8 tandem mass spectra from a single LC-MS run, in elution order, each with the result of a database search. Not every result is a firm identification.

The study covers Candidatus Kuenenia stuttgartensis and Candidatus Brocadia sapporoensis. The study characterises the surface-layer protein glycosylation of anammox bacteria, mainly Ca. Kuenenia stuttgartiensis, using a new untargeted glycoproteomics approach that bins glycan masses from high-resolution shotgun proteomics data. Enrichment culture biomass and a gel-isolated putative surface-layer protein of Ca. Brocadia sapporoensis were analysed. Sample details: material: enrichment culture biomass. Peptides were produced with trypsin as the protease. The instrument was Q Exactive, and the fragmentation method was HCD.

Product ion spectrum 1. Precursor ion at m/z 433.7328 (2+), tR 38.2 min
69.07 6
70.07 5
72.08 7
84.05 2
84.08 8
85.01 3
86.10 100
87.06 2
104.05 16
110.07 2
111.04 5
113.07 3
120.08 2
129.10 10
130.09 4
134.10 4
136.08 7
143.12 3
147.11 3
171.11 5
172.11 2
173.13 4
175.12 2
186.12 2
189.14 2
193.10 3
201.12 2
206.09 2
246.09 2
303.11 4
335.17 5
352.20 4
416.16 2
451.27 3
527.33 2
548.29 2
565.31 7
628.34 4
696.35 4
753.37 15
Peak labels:
189.14  y1 +R[+14.0157]
352.20  y2 +Y
451.27  y3 +V
565.31  y4 +N
696.35  y5 +M
753.37  y6 +G
171.11  b2 +IG
172.11  y1-17
335.17  y2-17
548.29  y4-17
143.12  a2
246.09  int(MN)
303.11  int(GMN)
72.08  imm. V
86.10  imm. L/I
87.06  imm. N
104.05  imm. M
136.08  imm. Y
Possible sequences:
1) IGMNVYR[+14.0157]	0.90
Molecular formula: C38H63N11O10S
Precursor error: +3.5 ppm

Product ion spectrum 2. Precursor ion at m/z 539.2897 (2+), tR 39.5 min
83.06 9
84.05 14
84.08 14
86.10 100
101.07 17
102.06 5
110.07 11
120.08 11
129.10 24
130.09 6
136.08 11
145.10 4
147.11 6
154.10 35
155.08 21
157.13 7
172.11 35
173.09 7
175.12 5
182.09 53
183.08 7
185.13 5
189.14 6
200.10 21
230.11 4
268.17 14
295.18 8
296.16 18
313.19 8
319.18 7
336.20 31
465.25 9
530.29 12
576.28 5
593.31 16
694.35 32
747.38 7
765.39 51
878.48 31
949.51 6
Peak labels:
189.14  y1 +R[+14.0157]
336.20  y2 +F
465.25  y3 +E
593.31  y4 +Q
694.35  y5 +T
765.39  y6 +A
878.48  y7 +I
949.51  y8 +A
200.10  b2 +QA
313.19  b3 +I
319.18  y2-17
576.28  y4-17
747.38  y6-18
182.09  b2-18
183.08  b2-17
295.18  b3-18
296.16  b3-17
101.07  a1
172.11  a2
530.29  prec-18^2+
145.10  int(AT-28)
155.08  int(AT-18)
157.13  int(AI-28)
173.09  int(AT)
185.13  int(AI)
230.11  int(TQ)
84.05  imm. E-18
86.10  imm. L/I
102.06  imm. E
120.08  imm. F
Possible sequences:
1) QAIATQEFR[+14.0157]	0.90
Molecular formula: C47H76N14O15
Precursor error: +3.1 ppm

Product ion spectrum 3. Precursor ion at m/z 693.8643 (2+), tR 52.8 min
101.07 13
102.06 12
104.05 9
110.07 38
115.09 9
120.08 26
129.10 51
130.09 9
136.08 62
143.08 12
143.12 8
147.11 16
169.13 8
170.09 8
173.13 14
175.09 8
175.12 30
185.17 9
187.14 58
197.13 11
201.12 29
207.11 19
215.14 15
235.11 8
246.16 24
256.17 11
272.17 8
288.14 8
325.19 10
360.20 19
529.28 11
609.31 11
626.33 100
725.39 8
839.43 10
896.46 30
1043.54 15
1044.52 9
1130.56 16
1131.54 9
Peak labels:
175.12  y1 +R
246.16  y2 +A
529.28  y5 +PGE
626.33  y6 +P
839.43  y8 +NV
896.46  y9 +G
1043.54  y10 +F
1130.56  y11 +S
143.08  b2 +AA
256.17  b3 +L
609.31  y6-17
325.19  b4-18
115.09  a2
169.13  int(VP-28)
173.13  int(LS-28)
197.13  int(VP)
201.12  int(LS)
207.11  int(SF-28)
235.11  int(SF)
102.06  imm. E
120.08  imm. F
Possible sequences:
1) AALSFGNVPPGEAR via the M+1 peak	0.99
Molecular formula: C61H96N18O19

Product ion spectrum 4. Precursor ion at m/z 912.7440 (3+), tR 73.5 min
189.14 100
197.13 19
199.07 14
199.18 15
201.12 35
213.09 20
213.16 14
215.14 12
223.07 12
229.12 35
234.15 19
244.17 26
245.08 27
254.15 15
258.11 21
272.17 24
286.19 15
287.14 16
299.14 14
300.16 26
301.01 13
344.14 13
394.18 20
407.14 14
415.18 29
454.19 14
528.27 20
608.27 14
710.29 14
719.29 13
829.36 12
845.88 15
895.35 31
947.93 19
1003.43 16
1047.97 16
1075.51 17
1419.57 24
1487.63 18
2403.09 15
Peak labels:
234.15  y2 +SK
394.18  y4 +GC
608.27  y6 +VD
1419.57  y13
710.29  y13^2+
845.88  y16^2+ +GTL
947.93  y18^2+ +GF
1047.97  y20^2+ +AE
300.16  b3 +AVE
415.18  b4 +D
528.27  b5 +L
1003.43  y19-18^2+
258.11  int(AEG)
344.14  int(VED)
Possible sequences:
1) AVEDLNAEGFGTLTSQDHQDVDGCSK	0.90
Molecular formula: C112H174N32O46S
Precursor error: +4.4 ppm

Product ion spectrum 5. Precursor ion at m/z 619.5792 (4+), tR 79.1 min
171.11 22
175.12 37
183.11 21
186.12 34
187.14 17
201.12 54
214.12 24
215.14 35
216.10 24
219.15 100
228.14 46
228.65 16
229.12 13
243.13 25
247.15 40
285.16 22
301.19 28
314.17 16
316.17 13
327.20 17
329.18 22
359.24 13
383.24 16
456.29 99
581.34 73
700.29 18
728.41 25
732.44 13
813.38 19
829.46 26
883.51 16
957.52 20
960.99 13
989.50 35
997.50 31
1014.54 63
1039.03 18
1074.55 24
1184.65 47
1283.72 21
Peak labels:
175.12  y1 +R
359.24  y3 +AL
456.29  y4 +P
228.65  y4^2+
732.44  y6 +LY
960.99  y15^2+
989.50  y16^2+ +G
1039.03  y17^2+ +V
1074.55  y18^2+ +A
228.14  b2 +IN
327.20  b3 +V
285.16  int(NVA)
Possible sequences:
1) INVAVGPHFRYEEETLYPALR via the M+1 peak	0.90
Molecular formula: C114H172N30O32

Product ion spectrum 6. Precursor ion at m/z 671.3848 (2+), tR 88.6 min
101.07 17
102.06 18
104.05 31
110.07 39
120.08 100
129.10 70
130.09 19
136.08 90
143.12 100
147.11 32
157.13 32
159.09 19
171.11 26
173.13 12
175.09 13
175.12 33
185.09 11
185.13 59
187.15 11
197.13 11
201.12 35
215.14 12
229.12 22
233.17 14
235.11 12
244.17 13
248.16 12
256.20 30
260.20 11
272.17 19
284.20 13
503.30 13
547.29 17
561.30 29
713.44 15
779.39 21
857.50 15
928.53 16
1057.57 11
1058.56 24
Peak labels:
147.11  y1 +K
260.20  y2 +L
503.30  y4 +GW
713.44  y6 +PL
857.50  y8 +GS
928.53  y9 +A
1057.57  y10 +E
185.13  b2 +LA
284.20  b3 +V
129.10  y1-18
130.09  y1-17
157.13  a2
256.20  a3
102.06  imm. E
159.09  imm. W
Possible sequences:
1) LAVEAGSPLGWLK via the M+1 peak	0.99
Molecular formula: C63H101N15O17

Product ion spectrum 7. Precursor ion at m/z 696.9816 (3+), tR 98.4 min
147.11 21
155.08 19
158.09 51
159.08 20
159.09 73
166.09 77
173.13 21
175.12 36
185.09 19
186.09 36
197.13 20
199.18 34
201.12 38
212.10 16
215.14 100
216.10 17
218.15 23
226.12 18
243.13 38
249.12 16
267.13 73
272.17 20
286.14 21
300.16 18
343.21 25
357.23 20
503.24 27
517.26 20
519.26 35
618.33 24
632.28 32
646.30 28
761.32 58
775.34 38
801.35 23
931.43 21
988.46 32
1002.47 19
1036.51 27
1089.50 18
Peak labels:
166.09  y1 +F
267.13  y2 +T
186.09  b2 +NA
761.32  b13^2+
249.12  y2-18
158.09  a2
159.09  imm. W
Possible sequences:
1) NAGDFDTHW[+15.9949]GYLQTTVTF	0.30

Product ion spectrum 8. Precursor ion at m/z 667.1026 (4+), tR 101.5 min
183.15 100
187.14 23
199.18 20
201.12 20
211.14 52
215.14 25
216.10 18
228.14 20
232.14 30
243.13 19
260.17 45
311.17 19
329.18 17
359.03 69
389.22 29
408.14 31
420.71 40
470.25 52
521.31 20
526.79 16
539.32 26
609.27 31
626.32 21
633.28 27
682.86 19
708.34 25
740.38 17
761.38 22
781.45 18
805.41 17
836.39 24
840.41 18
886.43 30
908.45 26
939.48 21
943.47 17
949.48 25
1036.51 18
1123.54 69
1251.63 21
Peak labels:
260.17  y2 +AR[+14.0157]
389.22  y3 +E
633.28  y5 +ED
761.38  y6 +K
908.45  y7 +F
1036.51  y8 +Q
1123.54  y9 +S
1251.63  y10 +K
626.32  y10^2+
682.86  y11^2+ +L
740.38  y12^2+ +D
886.43  y14^2+ +YE
211.14  b2 +PI
539.32  b5 +INT
781.45  b7 +LE
521.31  b5-18
183.15  a2
187.14  int(TL-28)
215.14  int(TL)
216.10  int(NT)
228.14  int(IN)
243.13  int(LE)
311.17  int(INT-18)
329.18  int(INT)
408.14  int(YED)
Possible sequences:
1) PIINTLEIYEDLKSQFKEDEAR[+14.0157]	0.65
2) PIINTLEIYEDLKSQFKEDE[+14.0157]AR	0.20
The fragments leave the site open.